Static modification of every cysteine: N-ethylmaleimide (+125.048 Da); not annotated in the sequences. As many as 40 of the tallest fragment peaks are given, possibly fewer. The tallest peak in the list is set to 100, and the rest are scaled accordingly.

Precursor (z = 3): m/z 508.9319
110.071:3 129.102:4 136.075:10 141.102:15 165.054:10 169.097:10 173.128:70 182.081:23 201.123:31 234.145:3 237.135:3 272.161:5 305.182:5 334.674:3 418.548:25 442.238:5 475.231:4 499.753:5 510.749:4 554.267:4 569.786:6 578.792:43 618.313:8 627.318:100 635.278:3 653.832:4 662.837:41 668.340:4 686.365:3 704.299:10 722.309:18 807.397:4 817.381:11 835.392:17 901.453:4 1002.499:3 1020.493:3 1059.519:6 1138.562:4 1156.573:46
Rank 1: TVAPPGTSQMLHASK (99%)
PTMs: none | Formula: C65H109N19O21S | Monoisotopic mass: 1523.7766 Da | Error: -1.8 ppm | Intensity explained: 77% | Measured neutral mass: 1523.774 Da | Residues the ladder does not order: T1-V2, S8-Q9, M10-L11, S14-K15
Peak labels:
y_12^2+	627.32
a_2	173.13
y_11	1156.57
y_11^2+	578.79
y_13^2+	662.84
b_2	201.12
y_12^3+	418.55
int(AP-CO)	141.10
int(AP)	169.10
y_12-H2O^2+	618.31
y_11-H2O^2+	569.79
y_10	1059.52
y_4	442.24
b_3	272.16
y_3	305.18
y_13-H2O^2+	653.83
y_1-H2O	129.10
y_11-H2O	1138.56
y_8	901.45
y_2	234.15
imm(H)	110.07
y_9	1002.50
y_6	686.37

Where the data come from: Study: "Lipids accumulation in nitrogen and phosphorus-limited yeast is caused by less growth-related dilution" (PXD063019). Organisms in this study: Yarrowia lipolytica and Rhodotorula toruloides. Recorded for this sample: strain: IFO0880; material: cells; method: label-free data-dependent acquisition, Orbitrap Fusion Lumos. The peptides come from proteins digested with trypsin. Fragmentation method: HCD.